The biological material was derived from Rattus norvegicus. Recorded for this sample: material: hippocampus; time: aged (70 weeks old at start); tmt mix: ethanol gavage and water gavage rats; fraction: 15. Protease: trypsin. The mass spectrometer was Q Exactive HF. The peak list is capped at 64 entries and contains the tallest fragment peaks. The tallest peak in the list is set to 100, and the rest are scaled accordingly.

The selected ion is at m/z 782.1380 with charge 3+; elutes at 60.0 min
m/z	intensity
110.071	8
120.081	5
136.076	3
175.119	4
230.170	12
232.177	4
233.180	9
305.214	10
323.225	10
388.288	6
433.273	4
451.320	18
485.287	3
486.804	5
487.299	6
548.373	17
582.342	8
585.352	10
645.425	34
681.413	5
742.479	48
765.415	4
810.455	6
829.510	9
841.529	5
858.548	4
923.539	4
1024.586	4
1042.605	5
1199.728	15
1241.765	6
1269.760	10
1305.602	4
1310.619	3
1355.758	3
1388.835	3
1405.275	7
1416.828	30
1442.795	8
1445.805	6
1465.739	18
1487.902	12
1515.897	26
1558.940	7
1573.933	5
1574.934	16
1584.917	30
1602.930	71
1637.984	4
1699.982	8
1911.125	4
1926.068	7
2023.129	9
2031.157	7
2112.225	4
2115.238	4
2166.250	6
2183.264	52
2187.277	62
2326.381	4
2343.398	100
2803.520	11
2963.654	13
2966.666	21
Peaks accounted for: 451.320 (y1 +K[TMTpro]) | 548.373 (y2 +P) | 645.425 (y3 +P) | 742.479 (y4 +P) | 829.510 (y5 +S) | 433.273 (b1 +[TMTpro]-Q) | 858.548 (b5) | 1269.760 (b9) | 1416.828 (b10 +F) | 1515.897 (b11 +V) | 1602.930 (b12 +S) | 1699.982 (b13 +P) | 841.529 (b5-NH3) | 1584.917 (b12-H2O) | 1241.765 (a9) | 1388.835 (a10) | 1487.902 (a11) | 1574.934 (a12) | 120.081 (immonium F) | 305.214 (tag ion)
Peptide candidates:
* [TMTpro]-QVAVRPQSVFVSPPPK[TMTpro]	99%
Theoretical neutral mass: 2343.3924 Da
Precursor error: -0.1 ppm
Intensity explained: 42%
Bond coverage: 9 of 15
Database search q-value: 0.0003
Protein match: SH3 and PX domains 2A (Sh3pxd2a, A0ABK0LP68)
Residues: 965-980
Protein's organism: Rattus norvegicus
Order not shown by the fragments: V2-R5, P6-V9